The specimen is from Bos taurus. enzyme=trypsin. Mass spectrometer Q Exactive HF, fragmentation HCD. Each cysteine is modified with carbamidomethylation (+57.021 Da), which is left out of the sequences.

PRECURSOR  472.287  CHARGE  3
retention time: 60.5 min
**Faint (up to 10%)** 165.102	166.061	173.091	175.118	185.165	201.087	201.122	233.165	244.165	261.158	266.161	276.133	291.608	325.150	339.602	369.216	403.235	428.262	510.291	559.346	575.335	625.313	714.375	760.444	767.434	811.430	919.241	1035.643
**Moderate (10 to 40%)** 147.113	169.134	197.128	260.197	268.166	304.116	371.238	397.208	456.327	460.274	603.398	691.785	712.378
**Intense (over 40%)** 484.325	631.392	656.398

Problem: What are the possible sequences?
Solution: RTLLFQPVAELK
Probability: 99%

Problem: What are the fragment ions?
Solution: b4 at 484.325; y6 at 656.398; b5 at 631.392; y2 at 260.197; b3 at 371.238; PV-28 internal at 169.134; y1 at 147.113; PVAE internal at 397.208; a4 at 456.327; PV internal at 197.128; y4 at 460.274; a5 at 603.398; PVA internal at 268.166; y7-17 at 767.434; AE internal at 201.087; FQ internal at 276.133; LF internal at 261.158; y5 at 559.346; PVAEL internal at 510.291; LF-28 internal at 233.165; AE-28 internal at 173.091

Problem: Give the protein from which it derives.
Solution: ATP-dependent 6-phosphofructokinase (PFKP, E1BCW3), residues 844 to 855.